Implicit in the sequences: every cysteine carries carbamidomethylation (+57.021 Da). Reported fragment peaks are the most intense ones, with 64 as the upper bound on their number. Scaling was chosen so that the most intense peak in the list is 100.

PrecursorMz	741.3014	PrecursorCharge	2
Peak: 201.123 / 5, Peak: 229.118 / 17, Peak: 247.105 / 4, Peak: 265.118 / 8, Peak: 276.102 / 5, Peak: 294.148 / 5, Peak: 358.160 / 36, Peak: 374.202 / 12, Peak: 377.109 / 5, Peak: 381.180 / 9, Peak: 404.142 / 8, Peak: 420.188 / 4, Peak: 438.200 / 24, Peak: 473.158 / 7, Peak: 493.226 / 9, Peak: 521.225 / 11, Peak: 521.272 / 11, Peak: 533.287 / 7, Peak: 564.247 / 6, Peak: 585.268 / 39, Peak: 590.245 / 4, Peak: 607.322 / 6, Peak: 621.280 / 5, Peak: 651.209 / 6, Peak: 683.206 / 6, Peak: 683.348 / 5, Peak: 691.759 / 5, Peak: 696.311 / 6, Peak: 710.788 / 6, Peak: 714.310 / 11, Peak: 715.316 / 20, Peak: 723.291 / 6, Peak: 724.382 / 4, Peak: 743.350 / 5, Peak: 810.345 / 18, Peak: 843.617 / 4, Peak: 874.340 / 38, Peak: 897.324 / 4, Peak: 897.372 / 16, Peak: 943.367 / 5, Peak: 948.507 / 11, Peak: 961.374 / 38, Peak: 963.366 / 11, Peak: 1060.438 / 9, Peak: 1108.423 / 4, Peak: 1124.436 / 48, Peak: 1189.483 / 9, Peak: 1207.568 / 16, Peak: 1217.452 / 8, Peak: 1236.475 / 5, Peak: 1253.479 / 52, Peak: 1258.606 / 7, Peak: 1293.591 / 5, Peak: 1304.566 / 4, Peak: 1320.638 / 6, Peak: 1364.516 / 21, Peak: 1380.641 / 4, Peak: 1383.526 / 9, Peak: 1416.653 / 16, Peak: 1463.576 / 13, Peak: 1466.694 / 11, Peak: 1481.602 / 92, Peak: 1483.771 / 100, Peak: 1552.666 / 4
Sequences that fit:
  VEEYSCEFGSM[Oxidation]K	0.99
Modifications: oxidation on M11 | Precursor error: +2.2 ppm | Intensity explained: 51% | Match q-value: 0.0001 | Taxon: Mus musculus
Assigned peaks: 294.148: y2, 381.180: y3, 438.200: y4, 585.268: y5, 714.310: y6, 874.340: y7, 961.374: y8, 1124.436: y9, 1253.479: y10, 691.759: y11^2, 229.118: b2, 358.160: b3, 521.225: b4, 897.324: b7, 374.202: y4-64, 420.188: y4-18, 521.272: y5-64, 810.345: y7-64, 897.372: y8-64, 943.367: y8-18, 1060.438: y9-64, 1189.483: y10-64, 1364.516: y11-18, 590.245: b5-18, 201.123: a2, 493.226: a4, 377.109: int(SCE)

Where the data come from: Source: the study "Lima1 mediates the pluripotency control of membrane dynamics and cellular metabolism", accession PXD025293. In terms of species, the sample is from Mus musculus. Experimental condition: treatment: proximity-dependent biotinylation of Lima1 interactors; extract: anti-biotin antibody enrichment of biotinylated peptides. Digestion: trypsin. Data were collected on timsTOF Pro. The software merged each recognised isotope cluster into one peak at charge 1.